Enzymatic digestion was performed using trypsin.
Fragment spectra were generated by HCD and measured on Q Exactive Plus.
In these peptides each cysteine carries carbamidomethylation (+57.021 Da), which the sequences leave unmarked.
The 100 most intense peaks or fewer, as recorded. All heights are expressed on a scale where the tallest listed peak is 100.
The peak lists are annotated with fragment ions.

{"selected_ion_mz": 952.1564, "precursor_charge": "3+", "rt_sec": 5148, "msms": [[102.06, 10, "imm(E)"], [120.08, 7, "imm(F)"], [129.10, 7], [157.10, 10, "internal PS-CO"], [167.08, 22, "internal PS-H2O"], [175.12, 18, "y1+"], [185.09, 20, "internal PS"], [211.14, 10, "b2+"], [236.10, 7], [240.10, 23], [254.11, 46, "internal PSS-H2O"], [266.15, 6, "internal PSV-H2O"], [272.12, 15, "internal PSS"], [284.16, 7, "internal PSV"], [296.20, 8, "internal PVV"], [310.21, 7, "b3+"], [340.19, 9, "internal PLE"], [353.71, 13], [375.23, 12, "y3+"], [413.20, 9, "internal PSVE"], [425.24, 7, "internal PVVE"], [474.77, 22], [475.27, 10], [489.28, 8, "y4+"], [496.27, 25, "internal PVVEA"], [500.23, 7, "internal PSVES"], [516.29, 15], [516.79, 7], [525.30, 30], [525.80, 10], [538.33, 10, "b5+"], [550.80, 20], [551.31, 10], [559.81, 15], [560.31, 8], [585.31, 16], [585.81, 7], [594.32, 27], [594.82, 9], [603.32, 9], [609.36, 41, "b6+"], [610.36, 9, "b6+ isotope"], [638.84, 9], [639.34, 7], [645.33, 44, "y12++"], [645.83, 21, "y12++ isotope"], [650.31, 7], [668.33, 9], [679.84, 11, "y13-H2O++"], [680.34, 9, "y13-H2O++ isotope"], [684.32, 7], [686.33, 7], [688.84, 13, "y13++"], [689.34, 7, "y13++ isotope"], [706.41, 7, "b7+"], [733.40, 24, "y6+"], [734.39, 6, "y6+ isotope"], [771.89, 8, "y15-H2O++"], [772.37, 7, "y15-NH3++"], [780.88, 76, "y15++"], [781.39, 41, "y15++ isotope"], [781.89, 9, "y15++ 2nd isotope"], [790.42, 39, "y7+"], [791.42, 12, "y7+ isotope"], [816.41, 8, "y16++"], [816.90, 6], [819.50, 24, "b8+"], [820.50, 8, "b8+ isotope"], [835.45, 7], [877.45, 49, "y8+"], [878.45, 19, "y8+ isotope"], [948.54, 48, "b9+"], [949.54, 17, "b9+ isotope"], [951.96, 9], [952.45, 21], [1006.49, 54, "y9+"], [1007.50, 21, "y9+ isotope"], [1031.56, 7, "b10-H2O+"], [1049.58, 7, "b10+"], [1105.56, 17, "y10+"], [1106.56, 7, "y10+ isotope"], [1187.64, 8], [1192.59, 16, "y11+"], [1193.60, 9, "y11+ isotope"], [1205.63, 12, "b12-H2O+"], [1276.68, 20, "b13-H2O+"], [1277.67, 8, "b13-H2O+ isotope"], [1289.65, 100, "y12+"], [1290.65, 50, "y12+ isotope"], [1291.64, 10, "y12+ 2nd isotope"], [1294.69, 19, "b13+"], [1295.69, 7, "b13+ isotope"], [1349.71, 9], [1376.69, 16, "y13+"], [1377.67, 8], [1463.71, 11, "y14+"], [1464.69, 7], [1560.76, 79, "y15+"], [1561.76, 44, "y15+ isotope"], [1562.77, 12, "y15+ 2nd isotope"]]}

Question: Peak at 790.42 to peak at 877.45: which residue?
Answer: The residue matching the gap of 87.03 is serine (S), residue mass 87.03.

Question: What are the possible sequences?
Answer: IPVVEAPLETSSAPSSPSVESGPFNSIR 99%

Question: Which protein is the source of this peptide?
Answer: Phosphatidylinositol-3,4,5-trisphosphate 3-phosphatase (AXG93_369s1460, A0A176VU73), residues 116 to 143; number of other genes with the same peptide: 1.

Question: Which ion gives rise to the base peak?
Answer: The peak at m/z 1289.65 belongs to y12+, i.e. the last 12 residues (PSVESGPFNSIR), charge 1+.